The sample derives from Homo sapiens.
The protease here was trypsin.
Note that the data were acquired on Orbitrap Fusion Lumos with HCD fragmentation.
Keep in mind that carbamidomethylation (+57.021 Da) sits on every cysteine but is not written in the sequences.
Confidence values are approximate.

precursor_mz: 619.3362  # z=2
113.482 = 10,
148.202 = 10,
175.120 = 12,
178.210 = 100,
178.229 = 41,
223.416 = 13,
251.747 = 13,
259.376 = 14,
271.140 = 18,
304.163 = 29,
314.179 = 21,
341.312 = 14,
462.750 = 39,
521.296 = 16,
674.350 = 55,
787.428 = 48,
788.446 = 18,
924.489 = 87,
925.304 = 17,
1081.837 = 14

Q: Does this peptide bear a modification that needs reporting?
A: Yes. Modification list: a diglycine remnant of ubiquitin on K2.

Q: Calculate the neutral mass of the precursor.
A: From (m/z − 1.00728) × 2 we get 1236.658 Da.

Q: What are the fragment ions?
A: 175.120: y1 +R; 304.163: y2 +E; 674.350: y6; 787.428: y7 +L; 924.489: y8 +H; 462.750: y8++; 314.179: b2 +AK[GG]; 788.446: b7-NH3

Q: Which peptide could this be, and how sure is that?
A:
#1 AK[GG]HLAAVEER - 0.99

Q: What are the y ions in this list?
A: y1, y2, y6, y7 and y8.